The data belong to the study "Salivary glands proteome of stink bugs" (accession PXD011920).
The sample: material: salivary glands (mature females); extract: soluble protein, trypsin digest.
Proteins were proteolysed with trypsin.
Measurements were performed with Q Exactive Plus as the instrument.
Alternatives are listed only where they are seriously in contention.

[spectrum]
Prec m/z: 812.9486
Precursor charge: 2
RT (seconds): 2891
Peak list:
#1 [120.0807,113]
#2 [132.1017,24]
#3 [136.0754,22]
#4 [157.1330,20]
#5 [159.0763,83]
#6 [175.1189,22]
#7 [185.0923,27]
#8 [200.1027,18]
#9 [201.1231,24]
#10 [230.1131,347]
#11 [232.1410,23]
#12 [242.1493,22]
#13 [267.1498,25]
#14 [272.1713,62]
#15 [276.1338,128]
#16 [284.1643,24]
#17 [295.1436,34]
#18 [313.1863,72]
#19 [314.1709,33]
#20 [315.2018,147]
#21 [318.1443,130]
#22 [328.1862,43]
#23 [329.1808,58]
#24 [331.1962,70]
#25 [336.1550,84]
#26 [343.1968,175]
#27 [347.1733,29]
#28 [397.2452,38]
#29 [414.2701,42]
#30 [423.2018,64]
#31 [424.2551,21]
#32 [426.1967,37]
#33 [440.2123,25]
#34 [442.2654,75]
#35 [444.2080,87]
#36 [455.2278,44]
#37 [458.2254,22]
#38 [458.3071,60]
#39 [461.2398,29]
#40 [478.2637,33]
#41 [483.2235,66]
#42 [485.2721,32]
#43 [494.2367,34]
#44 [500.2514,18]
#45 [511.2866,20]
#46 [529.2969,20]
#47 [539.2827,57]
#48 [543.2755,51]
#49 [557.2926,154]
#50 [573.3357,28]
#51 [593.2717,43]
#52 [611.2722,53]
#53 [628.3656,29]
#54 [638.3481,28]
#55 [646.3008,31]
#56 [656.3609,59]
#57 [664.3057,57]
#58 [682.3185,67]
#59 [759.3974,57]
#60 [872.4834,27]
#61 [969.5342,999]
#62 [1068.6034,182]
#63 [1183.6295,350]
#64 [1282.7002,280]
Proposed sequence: TGAIVDVPIGEDLLGR
Estimated probability: 0.99
PTMs: none
Elemental formula: C71H121N19O24
Error: -0.3 ppm
Observed mass: 1623.883 Da
Peak assignments: y9 969.5342; y11 1183.6295; b3 230.1131; y12 1282.7002; y10 1068.6034; b4 343.1968; b6 557.2926; a4 315.2018; b2 159.0763; b5 442.2654; y4 458.3071; b7 656.3609; b6-H2O 539.2827; y7 759.3974; internal IVD 328.1862; a5 414.2701; internal VDV 314.1709; y9++ 485.2721; a7 628.3656; b7-H2O 638.3481; y5 573.3357; y8 872.4834; y2 232.1410; y1 175.1189; internal GAI 242.1493; b5-H2O 424.2551; a6 529.2969